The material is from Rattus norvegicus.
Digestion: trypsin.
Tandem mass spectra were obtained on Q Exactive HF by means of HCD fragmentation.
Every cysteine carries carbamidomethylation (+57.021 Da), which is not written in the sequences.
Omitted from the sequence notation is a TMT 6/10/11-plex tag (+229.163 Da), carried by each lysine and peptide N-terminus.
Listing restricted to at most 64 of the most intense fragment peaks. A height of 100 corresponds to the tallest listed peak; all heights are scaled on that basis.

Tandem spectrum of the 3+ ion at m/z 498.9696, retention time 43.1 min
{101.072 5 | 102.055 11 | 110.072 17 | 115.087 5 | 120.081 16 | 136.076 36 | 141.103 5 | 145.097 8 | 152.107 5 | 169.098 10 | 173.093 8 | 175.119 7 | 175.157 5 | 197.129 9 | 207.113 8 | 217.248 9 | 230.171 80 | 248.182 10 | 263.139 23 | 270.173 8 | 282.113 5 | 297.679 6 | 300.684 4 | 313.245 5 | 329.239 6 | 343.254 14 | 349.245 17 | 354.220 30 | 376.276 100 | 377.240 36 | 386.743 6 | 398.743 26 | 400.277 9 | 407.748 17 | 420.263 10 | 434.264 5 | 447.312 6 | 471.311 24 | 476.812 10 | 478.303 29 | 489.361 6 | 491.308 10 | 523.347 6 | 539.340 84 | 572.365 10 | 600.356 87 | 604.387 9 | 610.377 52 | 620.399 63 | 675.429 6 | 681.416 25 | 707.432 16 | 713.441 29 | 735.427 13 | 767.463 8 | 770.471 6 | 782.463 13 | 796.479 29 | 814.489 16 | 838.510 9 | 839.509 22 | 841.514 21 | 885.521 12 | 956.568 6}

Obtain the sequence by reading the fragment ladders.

The precursor at m/z 498.9696, charge 3+, has a neutral mass of 1493.887 Da.

Stepping through the y ions from the C-terminus, beginning from water plus a proton (19.018):
y1 376.276: +357.258 = K(+229.16)
y2 539.340: +163.064 = Y
y3 610.377: +71.037 = A
y4 681.416: +71.039 = A
y5 782.463: +101.047 = T
How far from the last y ion to MH+? 712.43 = residues left unassigned

Series: b; read from: N-terminus; start: a proton (1.007):
b1 343.254: +342.247 = L/I with the terminal +229.16
b2 471.311: +128.057 = Q
b3 600.356: +129.045 = E
b4 713.441: +113.085 = L/I
b5 814.489: +101.048 = T
b6 885.521: +71.032 = A
b7 956.568: +71.047 = A
Final b -> MH+ less water: 520.32 = a mass that would fit K(+229.16) + Y

So the match is LQELTAAYK, and its mass works out to 1493.886 Da. Telling L from I takes more than these masses.

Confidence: 99%
Explained peaks:
101.072 → immonium Q
102.055 → immonium E
136.076 → immonium Y
145.097 → int. TA-CO
173.093 → int. TA
230.171 → cleaved tag
270.173 → y2++
343.254 → b1
376.276 → y1
471.311 → b2
539.340 → y2
572.365 → a3
600.356 → b3
610.377 → y3
681.416 → y4
713.441 → b4
782.463 → y5
796.479 → b5-H2O
814.489 → b5
885.521 → b6
956.568 → b7